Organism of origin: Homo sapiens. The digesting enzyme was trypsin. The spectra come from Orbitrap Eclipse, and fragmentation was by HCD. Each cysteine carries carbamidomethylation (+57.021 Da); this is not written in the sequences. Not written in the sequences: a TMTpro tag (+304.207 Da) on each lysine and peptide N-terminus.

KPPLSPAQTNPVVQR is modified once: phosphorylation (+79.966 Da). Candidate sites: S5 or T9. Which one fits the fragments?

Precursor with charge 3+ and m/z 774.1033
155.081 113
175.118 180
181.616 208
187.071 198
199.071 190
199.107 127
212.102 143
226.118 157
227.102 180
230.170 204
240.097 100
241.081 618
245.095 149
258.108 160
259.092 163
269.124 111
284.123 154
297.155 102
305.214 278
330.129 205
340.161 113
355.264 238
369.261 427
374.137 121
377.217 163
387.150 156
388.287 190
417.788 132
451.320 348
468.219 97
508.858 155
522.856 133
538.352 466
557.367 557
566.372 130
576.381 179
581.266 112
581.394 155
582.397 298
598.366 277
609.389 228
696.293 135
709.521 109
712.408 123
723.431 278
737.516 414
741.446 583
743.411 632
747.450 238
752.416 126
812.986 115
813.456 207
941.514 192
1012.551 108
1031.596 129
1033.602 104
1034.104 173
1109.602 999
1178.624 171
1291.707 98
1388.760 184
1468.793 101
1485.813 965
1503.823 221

Putting the modification on S5 matches y7 at 813.456, y8 at 941.514 and y10 at 1109.602; putting it on T9 does not. Localized to S5: KPPLS[+79.9663]PAQTNPVVQR.

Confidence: 0.99
Fragment assignments:
y10	1109.60
y14-98	1485.81
y14-98^2+	743.41
precursor-98^3+	741.45
b5-98^2+	557.37
b1^2+	369.26
b1	737.52
cleaved tag	305.21
y5	598.37
y7	813.46
y8	941.51
y13-98	1388.76
y1	175.12
y11-98	1178.62
internal NP	212.10
b4^2+	522.86
b2^2+	417.79
y6	712.41
b10-98^2+	812.99
a1	709.52
y9	1012.55
internal PAQ	297.16